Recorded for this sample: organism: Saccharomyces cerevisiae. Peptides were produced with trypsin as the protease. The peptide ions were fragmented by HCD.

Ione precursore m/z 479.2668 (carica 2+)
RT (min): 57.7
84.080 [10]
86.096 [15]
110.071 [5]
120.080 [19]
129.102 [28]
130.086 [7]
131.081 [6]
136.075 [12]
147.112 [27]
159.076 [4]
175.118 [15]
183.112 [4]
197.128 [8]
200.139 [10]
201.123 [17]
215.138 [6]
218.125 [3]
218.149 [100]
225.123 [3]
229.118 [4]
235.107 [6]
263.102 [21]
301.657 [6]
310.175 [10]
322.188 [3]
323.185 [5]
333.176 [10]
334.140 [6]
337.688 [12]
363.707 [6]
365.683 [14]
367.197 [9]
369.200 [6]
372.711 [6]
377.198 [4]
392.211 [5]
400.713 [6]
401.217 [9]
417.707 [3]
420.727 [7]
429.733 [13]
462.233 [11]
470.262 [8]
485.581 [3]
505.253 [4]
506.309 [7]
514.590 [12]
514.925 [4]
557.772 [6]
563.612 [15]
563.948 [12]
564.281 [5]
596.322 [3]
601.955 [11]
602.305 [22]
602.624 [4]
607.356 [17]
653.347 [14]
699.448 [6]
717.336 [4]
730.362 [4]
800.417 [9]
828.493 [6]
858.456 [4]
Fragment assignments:
ion	m/z
y1	175.118
y2	322.188
y4	506.309
y5	607.356
y6²⁺	372.711
y8	858.456
y8²⁺	429.733
b8²⁺	392.211
y6-H2O²⁺	363.707
y8-H2O²⁺	420.727
b6-H2O	505.253
a2	129.102
precursor-H2O²⁺	470.262
imm(L/I)	86.096
imm(H)	110.071
imm(F)	120.080
Proposed peptide: VGGHTAIFR
ID confidence: secure
Modified residues: none; Chemical formula: C43H68N14O11; Monoisotopic mass: 956.5192 Da; Share of listed intensity explained: 24%; Bond coverage: 6 of 8; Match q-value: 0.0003; Measured neutral mass: 956.519 Da; Stretches of unproven order: A6-I7